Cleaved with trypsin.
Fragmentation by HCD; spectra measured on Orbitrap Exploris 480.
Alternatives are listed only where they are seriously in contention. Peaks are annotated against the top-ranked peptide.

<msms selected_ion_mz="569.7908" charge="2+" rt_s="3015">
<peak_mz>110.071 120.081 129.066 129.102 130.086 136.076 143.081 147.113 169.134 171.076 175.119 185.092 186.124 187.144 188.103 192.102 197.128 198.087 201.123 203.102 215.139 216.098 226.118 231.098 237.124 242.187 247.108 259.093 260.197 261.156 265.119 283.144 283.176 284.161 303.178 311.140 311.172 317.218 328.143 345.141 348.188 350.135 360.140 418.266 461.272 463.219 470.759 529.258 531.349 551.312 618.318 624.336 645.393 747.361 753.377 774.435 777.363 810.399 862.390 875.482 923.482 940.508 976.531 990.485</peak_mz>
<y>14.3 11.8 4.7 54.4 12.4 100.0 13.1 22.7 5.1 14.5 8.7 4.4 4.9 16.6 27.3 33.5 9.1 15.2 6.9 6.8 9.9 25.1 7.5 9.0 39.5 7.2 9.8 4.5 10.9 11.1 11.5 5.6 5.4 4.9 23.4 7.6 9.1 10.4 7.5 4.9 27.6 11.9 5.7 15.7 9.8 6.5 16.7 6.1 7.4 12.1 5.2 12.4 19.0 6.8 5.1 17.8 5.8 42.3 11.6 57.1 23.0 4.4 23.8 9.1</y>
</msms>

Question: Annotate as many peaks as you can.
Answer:
| m/z | ion |
|---|---|
| 147.113 | y1 |
| 261.156 | y2 |
| 348.188 | y3 |
| 461.272 | y4 |
| 624.336 | y5 |
| 753.377 | y6 |
| 810.399 | y7 |
| 923.482 | y8 |
| 216.098 | b2 |
| 129.102 | y1-H2O |
| 130.086 | y1-NH3 |
| 198.087 | b2-H2O |
| 311.172 | b3-H2O |
| 188.103 | a2 |
| 350.135 | int. GEY |
| 463.219 | int. LGEY |
| 136.076 | imm. Y |

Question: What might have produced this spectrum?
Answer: {"NTLGEYISNK": 0.99}

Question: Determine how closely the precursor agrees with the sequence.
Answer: Calc. m/z 569.7906, error +0.4 ppm.